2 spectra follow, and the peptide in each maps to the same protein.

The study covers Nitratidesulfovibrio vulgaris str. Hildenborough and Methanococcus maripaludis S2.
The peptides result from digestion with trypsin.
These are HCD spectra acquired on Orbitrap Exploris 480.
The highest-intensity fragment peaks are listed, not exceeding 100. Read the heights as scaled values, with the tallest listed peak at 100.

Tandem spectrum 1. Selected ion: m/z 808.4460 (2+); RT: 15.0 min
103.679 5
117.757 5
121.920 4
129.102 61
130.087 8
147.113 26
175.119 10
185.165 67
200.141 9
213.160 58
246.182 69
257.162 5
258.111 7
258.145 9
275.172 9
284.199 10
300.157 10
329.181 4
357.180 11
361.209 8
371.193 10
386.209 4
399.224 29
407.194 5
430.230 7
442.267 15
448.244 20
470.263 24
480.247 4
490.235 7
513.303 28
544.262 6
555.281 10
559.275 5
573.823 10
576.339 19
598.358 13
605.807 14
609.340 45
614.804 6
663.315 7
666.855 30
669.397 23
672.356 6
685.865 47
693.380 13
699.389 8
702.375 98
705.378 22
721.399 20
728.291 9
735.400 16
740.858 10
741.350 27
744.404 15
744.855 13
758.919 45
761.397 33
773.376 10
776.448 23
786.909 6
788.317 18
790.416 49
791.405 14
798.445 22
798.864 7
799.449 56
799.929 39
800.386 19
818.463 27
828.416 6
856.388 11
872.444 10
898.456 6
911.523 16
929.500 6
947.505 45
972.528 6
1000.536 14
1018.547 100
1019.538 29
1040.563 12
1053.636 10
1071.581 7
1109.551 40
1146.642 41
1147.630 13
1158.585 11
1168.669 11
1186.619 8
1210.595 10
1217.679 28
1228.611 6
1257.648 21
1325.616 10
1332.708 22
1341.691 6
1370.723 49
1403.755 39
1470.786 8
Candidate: VLADAKAEIEKSDVK
ID confidence: probable, 90%
Annotated peaks: y1-H2O 129.102; y1-NH3 130.087; y1 147.113; a2 185.165; internal AK 200.141; b2 213.160; y2 246.182; internal ADA 258.111; internal EK 258.145; b3 284.199; internal LAD 300.157; internal KAE 329.181; y3 361.209; internal LADA 371.193; b4 399.224; y4-H2O 430.230; a5 442.267; y4 448.244; b5 470.263; y10++ 573.823; y5 576.339; b6 598.358; y11++ 609.340; y12++ 666.855; b7 669.397; b13++ 685.865; y13++ 702.375; y6 705.378; b14++ 735.400; y14++ 758.919; b8 798.445; precursor-H2O++ 799.449; precursor-NH3++ 799.929; y7 818.463; b9 911.523; y8-H2O 929.500; y8 947.505; y9-H2O 1000.536; y9 1018.547; b10 1040.563; y10 1146.642; b11 1168.669; y11 1217.679; y12 1332.708; b13 1370.723; y13 1403.755

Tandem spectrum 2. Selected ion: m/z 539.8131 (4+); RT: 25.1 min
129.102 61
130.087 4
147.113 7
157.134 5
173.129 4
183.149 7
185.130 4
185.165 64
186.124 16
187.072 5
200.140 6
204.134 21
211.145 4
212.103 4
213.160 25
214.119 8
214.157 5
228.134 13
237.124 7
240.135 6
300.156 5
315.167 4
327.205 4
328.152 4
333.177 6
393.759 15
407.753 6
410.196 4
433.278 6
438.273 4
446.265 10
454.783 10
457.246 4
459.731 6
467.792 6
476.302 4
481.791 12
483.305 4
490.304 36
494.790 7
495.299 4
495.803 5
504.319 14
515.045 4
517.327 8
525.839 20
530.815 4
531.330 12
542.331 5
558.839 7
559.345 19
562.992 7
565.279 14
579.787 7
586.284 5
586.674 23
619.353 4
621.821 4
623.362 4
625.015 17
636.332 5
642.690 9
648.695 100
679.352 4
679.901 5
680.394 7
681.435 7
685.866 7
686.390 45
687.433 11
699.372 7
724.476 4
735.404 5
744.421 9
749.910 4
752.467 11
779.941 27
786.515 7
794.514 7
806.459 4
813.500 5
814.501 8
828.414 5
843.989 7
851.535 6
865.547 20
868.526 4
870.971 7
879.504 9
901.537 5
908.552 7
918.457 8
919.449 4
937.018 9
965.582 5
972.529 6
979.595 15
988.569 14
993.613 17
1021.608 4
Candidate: VLADAKAEIEKSDVKLLEGK
ID confidence: secure, 99%
Annotated peaks: y1-H2O 129.102; y1-NH3 130.087; y1 147.113; internal LA-CO 157.134; internal LA 185.130; a2 185.165; y2-H2O 186.124; internal AD 187.072; internal AK 200.140; y2 204.134; b2 213.160; internal LAD 300.156; y3-H2O 315.167; y3 333.177; y7++ 393.759; y4 446.265; y9++ 494.790; y19++++ 515.045; y10++ 558.839; y5 559.345; y15+++ 562.992; y16+++ 586.674; b12-H2O++ 619.353; y11++ 623.362; y17+++ 625.015; y18+++ 648.695; y12++ 679.901; b13++ 685.866; y19+++ 686.390; y6 687.433; b14++ 735.404; y13++ 744.421; y14++ 779.941; y7 786.515; y15++ 843.989; y16++ 879.504; y8 901.537; y17++ 937.018; y18++ 972.529; y9 988.569

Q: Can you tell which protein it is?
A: Probable translation initiation factor IF-2 (infB, Q6M0I6, Methanococcus maripaludis).

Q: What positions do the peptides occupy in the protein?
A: VLADAKAEIEKSDVK (417-431), VLADAKAEIEKSDVKLLEGK (417-436).

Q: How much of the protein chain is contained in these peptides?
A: 20 of 598 amino acid residues (3%).